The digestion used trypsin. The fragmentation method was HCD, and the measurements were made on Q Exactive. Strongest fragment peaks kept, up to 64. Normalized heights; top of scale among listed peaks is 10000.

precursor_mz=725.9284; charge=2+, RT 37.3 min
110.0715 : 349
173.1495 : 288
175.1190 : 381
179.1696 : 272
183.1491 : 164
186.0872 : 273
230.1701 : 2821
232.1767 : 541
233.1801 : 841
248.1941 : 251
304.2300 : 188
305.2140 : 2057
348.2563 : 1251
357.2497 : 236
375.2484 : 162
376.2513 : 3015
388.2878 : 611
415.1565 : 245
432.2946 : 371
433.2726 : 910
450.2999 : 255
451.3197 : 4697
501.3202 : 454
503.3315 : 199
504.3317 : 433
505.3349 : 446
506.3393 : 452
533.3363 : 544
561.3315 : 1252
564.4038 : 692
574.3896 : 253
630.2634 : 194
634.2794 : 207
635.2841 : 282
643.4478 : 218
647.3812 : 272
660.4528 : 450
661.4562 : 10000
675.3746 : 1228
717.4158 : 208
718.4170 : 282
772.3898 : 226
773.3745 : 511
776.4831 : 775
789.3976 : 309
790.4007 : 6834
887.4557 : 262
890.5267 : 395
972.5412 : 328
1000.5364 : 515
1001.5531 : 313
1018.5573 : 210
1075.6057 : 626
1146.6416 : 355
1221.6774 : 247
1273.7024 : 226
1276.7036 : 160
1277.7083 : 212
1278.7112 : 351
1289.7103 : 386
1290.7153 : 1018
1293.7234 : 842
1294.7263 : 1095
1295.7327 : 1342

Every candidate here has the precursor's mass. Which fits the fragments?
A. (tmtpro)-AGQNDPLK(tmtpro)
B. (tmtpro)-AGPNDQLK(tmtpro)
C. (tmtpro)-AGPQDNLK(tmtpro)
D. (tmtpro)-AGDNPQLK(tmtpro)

A, that is, (tmtpro)-AGQNDPLK(tmtpro).

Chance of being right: 99%
Assigned peaks: {"y1": 451.3197, "y2": 564.4038, "y3": 661.4562, "y4": 776.4831, "y5": 890.5267, "y7": 1075.6057, "b1": 376.2513, "b2": 433.2726, "b3": 561.3315, "b4": 675.3746, "b5": 790.4007, "b6": 887.4557, "b7": 1000.5364, "y3-H2O": 643.4478, "y6-NH3": 1001.5531, "b5-H2O": 772.3898, "b5-NH3": 773.3745, "a1": 348.2563, "a3": 533.3363, "a4": 647.3812, "a7": 972.5412, "p-NH3++": 717.4158, "GQ internal": 186.0872, "GQND internal": 415.1565, "tag ion": 305.2140}